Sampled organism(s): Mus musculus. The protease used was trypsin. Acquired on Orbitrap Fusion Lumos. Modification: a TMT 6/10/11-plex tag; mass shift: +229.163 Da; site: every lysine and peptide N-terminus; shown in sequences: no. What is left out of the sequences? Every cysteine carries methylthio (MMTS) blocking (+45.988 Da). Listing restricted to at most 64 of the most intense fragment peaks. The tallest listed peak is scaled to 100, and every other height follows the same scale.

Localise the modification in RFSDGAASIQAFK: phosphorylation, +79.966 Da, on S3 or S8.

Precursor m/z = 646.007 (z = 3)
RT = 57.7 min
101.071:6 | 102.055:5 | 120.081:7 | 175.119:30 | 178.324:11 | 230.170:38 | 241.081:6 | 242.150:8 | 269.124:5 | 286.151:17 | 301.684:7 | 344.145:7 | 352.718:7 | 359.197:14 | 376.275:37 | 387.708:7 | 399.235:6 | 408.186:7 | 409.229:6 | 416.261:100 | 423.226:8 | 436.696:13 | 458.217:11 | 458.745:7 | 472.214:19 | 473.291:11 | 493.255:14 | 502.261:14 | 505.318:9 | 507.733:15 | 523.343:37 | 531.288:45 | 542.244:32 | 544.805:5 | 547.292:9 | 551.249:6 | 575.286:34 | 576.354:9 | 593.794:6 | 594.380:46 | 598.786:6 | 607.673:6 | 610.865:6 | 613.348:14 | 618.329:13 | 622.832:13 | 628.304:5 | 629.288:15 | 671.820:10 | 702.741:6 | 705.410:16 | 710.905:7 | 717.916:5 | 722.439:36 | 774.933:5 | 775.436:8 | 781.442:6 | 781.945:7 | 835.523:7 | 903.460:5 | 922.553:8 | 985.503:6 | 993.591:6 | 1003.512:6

The signal assigned to b(5)²⁺ at 436.696, b(6)²⁺ at 472.214 and b(7)²⁺ at 507.733 is compatible with S3 and not with S8. site: S3 | peptide: RFS[Phospho]DGAASIQAFK.

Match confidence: confident, 99%
Peak annotations:
y(1)	376.275
y(2)	523.343
y(3)	594.380
y(4)	722.439
y(5)	835.523
y(6)	922.553
y(7)	993.591
b(4)²⁺	408.186
b(5)²⁺	436.696
b(6)²⁺	472.214
b(7)²⁺	507.733
b(8)²⁺	551.249
b(10)²⁺	671.820
y(4)-NH3	705.410
b(3)-H3PO4²⁺	301.684
b(4)-H3PO4²⁺	359.197
b(5)-H3PO4²⁺	387.708
b(6)-H3PO4²⁺	423.226
b(7)-H3PO4²⁺	458.745
b(8)-H3PO4	1003.512
b(8)-H3PO4²⁺	502.261
b(8)-H2O²⁺	542.244
b(9)-H2O²⁺	598.786
b(10)-H3PO4²⁺	622.832
parent-H3PO4³⁺	613.348
internal IQ	242.150
immonium Q	101.071
immonium F	120.081
intact tag	230.170